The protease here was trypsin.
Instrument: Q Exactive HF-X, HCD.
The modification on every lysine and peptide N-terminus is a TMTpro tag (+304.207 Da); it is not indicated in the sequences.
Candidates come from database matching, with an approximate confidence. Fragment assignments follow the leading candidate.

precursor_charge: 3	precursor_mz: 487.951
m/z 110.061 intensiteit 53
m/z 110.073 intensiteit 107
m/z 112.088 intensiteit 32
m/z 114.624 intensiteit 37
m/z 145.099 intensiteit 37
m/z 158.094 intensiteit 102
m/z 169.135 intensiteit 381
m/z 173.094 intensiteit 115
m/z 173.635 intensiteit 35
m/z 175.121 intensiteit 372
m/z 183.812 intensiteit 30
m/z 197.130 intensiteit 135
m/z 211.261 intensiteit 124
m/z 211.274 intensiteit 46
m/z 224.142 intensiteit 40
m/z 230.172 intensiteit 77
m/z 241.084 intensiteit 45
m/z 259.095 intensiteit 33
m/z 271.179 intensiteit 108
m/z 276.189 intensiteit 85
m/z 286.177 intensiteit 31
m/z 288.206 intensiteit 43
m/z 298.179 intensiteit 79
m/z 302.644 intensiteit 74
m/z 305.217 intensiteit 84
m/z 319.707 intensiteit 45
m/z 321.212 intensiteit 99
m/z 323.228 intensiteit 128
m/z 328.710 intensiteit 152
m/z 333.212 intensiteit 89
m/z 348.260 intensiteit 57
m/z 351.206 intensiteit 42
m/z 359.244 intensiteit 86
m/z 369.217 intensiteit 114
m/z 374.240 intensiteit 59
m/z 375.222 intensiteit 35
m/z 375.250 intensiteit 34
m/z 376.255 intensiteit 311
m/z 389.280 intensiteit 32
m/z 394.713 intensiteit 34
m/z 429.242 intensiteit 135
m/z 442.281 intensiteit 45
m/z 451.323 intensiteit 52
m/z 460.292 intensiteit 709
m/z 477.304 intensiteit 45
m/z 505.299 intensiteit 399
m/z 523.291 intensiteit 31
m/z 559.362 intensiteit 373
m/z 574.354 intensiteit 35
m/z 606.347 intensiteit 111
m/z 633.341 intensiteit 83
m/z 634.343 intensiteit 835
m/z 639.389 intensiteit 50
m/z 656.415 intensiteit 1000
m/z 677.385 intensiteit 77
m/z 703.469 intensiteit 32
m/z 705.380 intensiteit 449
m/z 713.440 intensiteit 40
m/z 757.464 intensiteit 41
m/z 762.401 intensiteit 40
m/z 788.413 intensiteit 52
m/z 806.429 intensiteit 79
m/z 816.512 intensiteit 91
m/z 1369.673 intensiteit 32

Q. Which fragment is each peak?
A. 175.12 y1, 288.21 y2, 359.24 y3, 460.29 y4, 559.36 y5, 656.42 y6, 328.71 y6 2+, 757.46 y7, 376.26 b1, 505.30 b2, 634.34 b3, 705.38 b4, 806.43 b5, 158.09 y1-NH3, 271.18 y2-NH3, 442.28 y4-H2O, 639.39 y6-NH3, 319.71 y6-H2O 2+, 788.41 b5-H2O, 348.26 a1, 477.30 a2, 606.35 a3, 677.39 a4, 145.10 AT-CO internal, 169.14 PV-CO internal, 173.09 AT internal, 197.13 PV internal, 241.08 EE-H2O internal, 259.10 EE internal, 286.18 TAL internal, 298.18 TPV internal, 369.22 ATPV internal, 112.09 R-NH3 immonium, 305.22 whole tag

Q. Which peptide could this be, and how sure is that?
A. AEEATPVTALR (0.99)

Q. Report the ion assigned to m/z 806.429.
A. mz=806.429; ion=b5; description=the first 5 residues (AEEAT), charge 1+

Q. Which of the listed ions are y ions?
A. y1, y2, y3, y4, y5, y6 and y7.

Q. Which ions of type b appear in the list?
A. b1, b2, b3, b4 and b5.